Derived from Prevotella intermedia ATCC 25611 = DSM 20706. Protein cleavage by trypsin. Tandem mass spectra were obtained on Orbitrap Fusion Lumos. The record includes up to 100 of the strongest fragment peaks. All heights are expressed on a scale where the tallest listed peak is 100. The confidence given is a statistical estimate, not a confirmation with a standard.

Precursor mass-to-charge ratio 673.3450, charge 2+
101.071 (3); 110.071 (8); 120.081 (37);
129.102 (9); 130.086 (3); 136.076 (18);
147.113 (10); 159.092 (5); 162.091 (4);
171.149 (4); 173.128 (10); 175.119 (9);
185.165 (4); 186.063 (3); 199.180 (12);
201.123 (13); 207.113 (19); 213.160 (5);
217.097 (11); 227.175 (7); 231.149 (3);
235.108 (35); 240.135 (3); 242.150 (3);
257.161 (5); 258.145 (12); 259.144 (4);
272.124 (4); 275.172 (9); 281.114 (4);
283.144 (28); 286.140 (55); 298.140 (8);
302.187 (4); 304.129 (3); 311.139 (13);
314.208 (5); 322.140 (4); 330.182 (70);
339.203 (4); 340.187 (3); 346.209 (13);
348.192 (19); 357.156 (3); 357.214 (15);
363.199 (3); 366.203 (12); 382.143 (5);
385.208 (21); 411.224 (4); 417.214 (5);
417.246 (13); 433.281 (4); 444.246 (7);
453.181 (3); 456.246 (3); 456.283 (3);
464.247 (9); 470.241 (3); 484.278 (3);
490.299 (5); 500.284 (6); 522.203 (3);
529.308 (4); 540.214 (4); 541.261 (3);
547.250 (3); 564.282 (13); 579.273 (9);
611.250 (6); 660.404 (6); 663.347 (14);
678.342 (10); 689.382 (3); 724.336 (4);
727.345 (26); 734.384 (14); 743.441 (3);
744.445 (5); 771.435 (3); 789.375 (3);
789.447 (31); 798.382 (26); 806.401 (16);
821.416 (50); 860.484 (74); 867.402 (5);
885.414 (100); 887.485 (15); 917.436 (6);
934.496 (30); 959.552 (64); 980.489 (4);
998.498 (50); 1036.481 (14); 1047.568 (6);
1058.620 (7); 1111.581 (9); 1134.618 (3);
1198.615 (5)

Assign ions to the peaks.
101.071  Imm-Q
120.081  Imm-F
129.102  y1-H2O
130.086  y1-NH3
136.076  Imm-Y
147.113  y1
207.113  a2
217.097  b2-H2O
235.108  b2
257.161  y2-H2O
258.145  y2-NH3
275.172  y2
304.129  int. SAY-H2O
314.208  int. SIL
322.140  int. SAY
330.182  b3-H2O
346.209  y3
348.192  b3
382.143  int. AYM(+15.99)
417.246  y4
453.181  int. AYM(+15.99)A
500.284  y5-CH4SO
547.250  y5-NH3
564.282  y5
663.347  y6-CH4SO
727.345  y6
734.384  y7-CH4SO
798.382  y7
821.416  y8-CH4SO
867.402  y8-H2O
885.414  y8
934.496  y9-CH4SO
980.489  y9-H2O
998.498  y9
1111.581  y10
1134.618  y11-CH4SO
1198.615  y11

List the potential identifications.
FSILSAYM(+15.99)AAQK
P(correct): 99%
Runners-up: -
Apparently also in the isolation window: GDLVVAEGITTLR, 2+, precursor 672.38. Ions: y1 175.119, b3 286.140, b4 385.208, b5 484.278, y4 490.299, y6 660.404, y7 789.447, y8 860.484, y9 959.552, y10 1058.620